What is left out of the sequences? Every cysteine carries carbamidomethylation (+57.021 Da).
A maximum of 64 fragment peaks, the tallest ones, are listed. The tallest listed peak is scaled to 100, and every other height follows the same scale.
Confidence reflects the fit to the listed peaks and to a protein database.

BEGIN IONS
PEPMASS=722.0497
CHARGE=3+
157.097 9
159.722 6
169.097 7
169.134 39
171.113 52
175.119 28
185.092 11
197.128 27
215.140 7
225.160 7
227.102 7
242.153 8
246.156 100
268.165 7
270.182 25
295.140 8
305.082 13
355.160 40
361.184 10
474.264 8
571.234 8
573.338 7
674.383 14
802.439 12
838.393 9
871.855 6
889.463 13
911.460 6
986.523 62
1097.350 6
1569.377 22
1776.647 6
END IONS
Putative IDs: {"VAVAPEQSEPVAPSQTVLDAR": "very high"}
Intensity explained: 83%
Backbone bonds with an ion: 12 of 20
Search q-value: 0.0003
Order not shown by the fragments: V1-A2, A4-E9, P10-A12
Fragment annotation: 246.156 y2, 986.523 y9, 171.113 b2, 355.160 int. PEQ, 169.134 int. PV-28, 175.119 y1, 197.128 int. PV, 270.182 b3, 674.383 y6, 889.463 y8, 802.439 y7, 185.092 int. PS, 361.184 y3, 157.097 int. PS-28, 571.234 int. PEQSE, 474.264 y4, 268.165 int. VAP, 227.102 int. PE, 573.338 y5, 169.097 int. AP, 911.460 b9

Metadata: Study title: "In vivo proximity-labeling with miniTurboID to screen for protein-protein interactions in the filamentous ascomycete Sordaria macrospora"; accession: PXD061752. Taxon: Sordaria macrospora. Experimental condition: material: mycelium, biotin affinity-enriched proteins; medium: Biomalt maize medium. The proteins were cleaved with trypsin. Acquired on Q Exactive HF. Charge deconvolution was applied to those fragments whose charge was readable.